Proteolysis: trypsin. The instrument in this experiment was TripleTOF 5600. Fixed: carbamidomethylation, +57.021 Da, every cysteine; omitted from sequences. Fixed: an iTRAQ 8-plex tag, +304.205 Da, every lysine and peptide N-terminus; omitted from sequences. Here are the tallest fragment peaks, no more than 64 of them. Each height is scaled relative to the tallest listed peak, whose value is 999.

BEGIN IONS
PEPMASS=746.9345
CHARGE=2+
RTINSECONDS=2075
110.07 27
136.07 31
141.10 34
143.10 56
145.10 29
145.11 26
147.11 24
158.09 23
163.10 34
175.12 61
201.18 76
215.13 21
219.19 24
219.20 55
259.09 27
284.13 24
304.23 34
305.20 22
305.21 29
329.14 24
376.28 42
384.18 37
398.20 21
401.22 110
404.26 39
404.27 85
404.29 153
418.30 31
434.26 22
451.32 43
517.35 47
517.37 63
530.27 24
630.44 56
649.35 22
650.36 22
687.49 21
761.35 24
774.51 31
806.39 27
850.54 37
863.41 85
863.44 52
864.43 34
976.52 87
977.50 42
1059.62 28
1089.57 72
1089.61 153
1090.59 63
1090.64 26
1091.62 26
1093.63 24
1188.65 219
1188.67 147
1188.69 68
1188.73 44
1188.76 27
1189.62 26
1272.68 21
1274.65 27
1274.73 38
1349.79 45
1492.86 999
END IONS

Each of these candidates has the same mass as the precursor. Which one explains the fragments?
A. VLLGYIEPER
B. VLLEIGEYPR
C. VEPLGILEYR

A
Matched fragment ions of the b and y series: 11 for A, 7 for B and 3 for C.

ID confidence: 0.99
Peak annotations: 1089.61 [y9] | 404.29 [b1] | 401.22 [y3] | 976.52 [y8] | 863.41 [y7] | 517.37 [b2] | 175.12 [y1] | 630.44 [b3] | 376.28 [a1] | 850.54 [b5] | 384.18 [y3-NH3] | 136.07 [imm(Y)] | 305.21 [intact tag] | 806.39 [y6] | 530.27 [y4] | 158.09 [y1-NH3] | 687.49 [b4]